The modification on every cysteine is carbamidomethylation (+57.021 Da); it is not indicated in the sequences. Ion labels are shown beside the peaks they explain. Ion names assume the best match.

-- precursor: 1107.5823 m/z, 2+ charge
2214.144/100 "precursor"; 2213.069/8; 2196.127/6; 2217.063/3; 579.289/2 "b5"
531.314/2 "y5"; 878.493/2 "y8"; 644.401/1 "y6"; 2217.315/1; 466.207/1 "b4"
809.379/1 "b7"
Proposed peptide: VNDHLQ[+0.9840]TNVSNIYAIGDVIK
Assignment confidence: 0.50
Lower-ranked matches: VNDHLQTNVSNIYAIGDVIK with an M+1 precursor, probability 0.35
The 1 Da shift has two readings: isotope or deamidation.
Protein match: Dihydrolipoyl dehydrogenase (lpdA, A0A3M7TIV1)
Species: Chryseobacterium nematophagum

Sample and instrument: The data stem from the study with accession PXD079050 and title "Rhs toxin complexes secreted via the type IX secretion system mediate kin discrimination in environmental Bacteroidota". Sample origin: Chryseobacterium nematophagum. Experimental condition: material: culture supernatant (secreted proteins); time: overnight culture; extract: TCA precipitation. The peptides come from proteins digested with trypsin. Mass spectrometer used: timsTOF HT.